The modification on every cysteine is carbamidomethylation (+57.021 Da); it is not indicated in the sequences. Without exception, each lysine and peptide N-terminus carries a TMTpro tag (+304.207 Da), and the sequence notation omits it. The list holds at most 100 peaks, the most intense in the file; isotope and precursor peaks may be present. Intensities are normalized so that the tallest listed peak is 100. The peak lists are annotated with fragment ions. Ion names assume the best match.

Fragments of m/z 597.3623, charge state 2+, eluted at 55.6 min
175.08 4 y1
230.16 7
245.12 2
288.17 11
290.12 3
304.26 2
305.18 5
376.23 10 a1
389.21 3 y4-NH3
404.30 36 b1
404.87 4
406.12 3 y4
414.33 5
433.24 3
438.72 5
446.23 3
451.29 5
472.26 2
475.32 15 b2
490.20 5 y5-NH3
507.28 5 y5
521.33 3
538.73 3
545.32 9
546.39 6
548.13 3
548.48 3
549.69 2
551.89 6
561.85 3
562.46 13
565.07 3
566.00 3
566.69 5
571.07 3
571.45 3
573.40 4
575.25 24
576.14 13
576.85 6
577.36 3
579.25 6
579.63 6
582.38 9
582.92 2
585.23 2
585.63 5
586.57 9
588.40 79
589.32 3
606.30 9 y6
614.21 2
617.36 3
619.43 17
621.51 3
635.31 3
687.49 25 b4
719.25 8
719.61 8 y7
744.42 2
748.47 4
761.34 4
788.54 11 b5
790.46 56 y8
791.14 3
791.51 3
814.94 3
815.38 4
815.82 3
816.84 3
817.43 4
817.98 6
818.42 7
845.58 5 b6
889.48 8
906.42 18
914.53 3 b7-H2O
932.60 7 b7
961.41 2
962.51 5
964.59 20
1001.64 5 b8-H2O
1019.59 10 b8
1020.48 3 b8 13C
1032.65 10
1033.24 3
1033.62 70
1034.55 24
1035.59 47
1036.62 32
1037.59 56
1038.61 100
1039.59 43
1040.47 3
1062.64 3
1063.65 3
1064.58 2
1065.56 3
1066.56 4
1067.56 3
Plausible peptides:
* VAIVTGSSR (confidence 99%)
Modified residues: only the fixed ones
Elemental formula: C45[13C]7H93N13[15N]2O16
Precursor error: +0.0 ppm
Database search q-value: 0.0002
Taxon: Streptomyces formicae
Precursor neutral mass: 1192.710 Da

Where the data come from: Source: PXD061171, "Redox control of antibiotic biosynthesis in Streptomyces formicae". organism=Streptomyces formicae. Experimental condition: material: whole-cell biomass; medium: SFM agar; time: 5 days growth. Proteolysis: trypsin. Spectra were acquired by CID fragmentation; the instrument was Orbitrap Eclipse. MS2 resolution: low (0.5 m/z tolerance).